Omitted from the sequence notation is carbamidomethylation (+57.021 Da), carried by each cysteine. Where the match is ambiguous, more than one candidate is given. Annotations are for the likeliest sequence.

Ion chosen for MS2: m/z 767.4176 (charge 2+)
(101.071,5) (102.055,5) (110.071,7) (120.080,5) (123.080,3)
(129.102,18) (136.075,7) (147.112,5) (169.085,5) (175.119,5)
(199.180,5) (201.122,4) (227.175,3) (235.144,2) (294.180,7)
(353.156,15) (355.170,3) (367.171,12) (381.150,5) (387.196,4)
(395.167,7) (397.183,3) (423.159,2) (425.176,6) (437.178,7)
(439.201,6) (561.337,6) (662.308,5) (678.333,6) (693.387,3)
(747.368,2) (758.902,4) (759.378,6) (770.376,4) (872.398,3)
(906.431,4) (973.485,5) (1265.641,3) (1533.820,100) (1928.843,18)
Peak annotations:
mz,ion
102.055,immonium E
120.080,immonium F
129.102,y1-H2O
147.112,y1
294.180,y2
561.337,y5
758.902,precursor-NH3^2+
973.485,b10
1533.820,precursor
Putative IDs:
1) GESSGKNVTLPAVFK (confidence 0.90)
Modified residues: none; Monoisotopic mass: 1532.8199 Da; Mass error: +0.5 ppm; Matched intensity: 47%; Bonds covered: 3 of 14; Neutral mass: 1532.821 Da; Order not shown by the fragments: G1-L10, P11-V13

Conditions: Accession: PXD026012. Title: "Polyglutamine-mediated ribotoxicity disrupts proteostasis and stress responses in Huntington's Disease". The study covers Homo sapiens and Mus musculus. The enzyme used for digestion was trypsin. Fragments with a clear isotope pattern were recalculated as singly charged ions.